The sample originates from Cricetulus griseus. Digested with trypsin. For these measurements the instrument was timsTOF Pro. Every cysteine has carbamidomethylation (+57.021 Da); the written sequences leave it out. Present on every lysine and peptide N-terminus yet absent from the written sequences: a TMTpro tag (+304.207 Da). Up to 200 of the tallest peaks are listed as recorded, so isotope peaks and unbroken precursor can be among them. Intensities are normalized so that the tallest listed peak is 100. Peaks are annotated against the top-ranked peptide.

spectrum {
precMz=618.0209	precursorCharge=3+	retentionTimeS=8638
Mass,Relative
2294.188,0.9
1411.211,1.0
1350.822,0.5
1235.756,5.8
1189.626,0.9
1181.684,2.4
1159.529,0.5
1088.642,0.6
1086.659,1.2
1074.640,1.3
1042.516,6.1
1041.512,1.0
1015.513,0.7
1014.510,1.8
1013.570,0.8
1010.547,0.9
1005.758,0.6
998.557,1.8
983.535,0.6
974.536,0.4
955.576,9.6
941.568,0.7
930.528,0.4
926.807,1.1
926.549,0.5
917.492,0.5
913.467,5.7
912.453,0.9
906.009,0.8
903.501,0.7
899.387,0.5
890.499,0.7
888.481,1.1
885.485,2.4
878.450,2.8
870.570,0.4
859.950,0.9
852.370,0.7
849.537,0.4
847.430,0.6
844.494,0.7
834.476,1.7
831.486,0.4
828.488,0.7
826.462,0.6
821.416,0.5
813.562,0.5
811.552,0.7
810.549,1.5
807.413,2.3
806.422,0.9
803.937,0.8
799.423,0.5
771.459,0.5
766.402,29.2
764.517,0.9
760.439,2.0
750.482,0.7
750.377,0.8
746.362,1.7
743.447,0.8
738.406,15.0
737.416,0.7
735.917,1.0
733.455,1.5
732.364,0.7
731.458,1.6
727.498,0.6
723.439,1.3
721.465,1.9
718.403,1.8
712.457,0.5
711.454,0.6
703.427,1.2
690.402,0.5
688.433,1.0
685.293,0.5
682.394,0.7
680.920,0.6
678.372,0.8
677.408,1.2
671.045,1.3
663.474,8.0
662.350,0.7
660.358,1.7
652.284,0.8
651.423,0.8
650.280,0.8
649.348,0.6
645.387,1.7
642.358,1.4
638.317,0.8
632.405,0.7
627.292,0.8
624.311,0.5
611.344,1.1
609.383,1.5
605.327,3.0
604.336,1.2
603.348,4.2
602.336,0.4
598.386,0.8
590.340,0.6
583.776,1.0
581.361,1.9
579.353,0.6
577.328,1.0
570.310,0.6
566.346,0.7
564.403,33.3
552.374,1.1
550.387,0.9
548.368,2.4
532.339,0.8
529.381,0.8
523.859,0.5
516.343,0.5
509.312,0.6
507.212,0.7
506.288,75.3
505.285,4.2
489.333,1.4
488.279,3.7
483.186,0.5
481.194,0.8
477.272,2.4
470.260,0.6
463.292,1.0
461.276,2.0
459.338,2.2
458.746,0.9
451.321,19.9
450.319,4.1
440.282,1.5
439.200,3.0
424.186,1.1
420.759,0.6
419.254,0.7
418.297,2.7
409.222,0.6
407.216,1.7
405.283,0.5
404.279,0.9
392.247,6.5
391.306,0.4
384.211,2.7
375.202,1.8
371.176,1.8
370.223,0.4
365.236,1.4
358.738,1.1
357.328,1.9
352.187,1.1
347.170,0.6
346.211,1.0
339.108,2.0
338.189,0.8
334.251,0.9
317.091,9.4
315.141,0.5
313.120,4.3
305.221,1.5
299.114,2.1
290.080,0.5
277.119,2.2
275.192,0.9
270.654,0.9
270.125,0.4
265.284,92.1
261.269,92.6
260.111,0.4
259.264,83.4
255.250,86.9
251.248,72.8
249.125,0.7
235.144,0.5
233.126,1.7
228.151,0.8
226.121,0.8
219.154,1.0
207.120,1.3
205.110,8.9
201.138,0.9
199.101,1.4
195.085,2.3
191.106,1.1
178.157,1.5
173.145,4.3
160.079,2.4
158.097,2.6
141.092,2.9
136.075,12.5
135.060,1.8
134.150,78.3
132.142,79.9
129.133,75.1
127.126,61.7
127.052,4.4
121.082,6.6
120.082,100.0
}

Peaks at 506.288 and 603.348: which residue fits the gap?
Measured gap 97.060 versus residue mass 97.053: a match to proline (P).

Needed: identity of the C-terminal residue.
Lysine (K).

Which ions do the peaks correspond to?
y1 +K 451.321
y2 +L 564.403
y3 +V 663.474
y4 +F 810.549
y6 +FE 1086.659
b1 +S 392.247
b2 +N 506.288
b3 +P 603.348
b4 +Y 766.402
b5 +F 913.467
b6 +E 1042.516
b2-H2O 488.279
a5 885.485
internal-FEF 424.186
imm. F 120.082
imm. Y 136.075
tag reporter 127.126
tag reporter 129.133
tag reporter 132.142
tag reporter 134.150
y4 isotope 811.552

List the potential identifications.
SNPYFEFVLK
Confidence in the match: 99%

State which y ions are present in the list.
y1, y2, y3, y4 and y6.